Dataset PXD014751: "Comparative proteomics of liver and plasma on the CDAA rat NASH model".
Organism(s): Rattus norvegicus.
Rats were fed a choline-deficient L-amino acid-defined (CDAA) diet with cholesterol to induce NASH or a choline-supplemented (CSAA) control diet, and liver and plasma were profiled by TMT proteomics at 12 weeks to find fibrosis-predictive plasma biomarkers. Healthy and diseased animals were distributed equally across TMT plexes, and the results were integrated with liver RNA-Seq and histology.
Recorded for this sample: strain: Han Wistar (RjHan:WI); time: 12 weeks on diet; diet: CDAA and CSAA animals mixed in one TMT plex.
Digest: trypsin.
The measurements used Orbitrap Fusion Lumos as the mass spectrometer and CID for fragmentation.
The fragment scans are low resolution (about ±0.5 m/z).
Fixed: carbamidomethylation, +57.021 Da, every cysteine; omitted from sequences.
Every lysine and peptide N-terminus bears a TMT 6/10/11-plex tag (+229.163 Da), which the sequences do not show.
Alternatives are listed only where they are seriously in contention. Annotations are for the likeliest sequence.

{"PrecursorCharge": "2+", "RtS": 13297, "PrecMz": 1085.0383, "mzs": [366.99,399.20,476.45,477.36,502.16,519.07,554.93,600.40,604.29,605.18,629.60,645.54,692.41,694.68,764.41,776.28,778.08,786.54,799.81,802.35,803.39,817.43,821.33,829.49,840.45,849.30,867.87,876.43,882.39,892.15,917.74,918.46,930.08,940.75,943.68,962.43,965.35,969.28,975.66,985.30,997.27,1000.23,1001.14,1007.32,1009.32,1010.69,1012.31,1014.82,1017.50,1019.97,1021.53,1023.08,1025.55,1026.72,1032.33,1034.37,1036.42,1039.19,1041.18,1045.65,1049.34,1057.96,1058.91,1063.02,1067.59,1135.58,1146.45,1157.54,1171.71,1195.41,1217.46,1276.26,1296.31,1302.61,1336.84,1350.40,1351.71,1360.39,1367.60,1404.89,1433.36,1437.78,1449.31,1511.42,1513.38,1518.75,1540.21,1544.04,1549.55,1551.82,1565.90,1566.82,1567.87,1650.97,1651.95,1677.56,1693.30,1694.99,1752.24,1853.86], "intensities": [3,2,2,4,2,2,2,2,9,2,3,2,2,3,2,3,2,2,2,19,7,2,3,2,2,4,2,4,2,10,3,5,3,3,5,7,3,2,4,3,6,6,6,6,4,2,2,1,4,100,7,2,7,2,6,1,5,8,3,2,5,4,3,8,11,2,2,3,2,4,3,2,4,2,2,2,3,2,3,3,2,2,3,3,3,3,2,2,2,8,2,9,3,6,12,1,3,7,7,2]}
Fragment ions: 1367.60 [y12]; 476.45 [b2]; 604.29 [b3]; 802.35 [b5]; 1404.89 [b10]; 1551.82 [b11]; 1650.97 [b12]; 876.43 [y8-H2O]; 605.18 [b3 isotope]; 803.39 [b5 isotope]
Peptide matches: {"VFQPTPCSEEFVTTNAL": "80%"}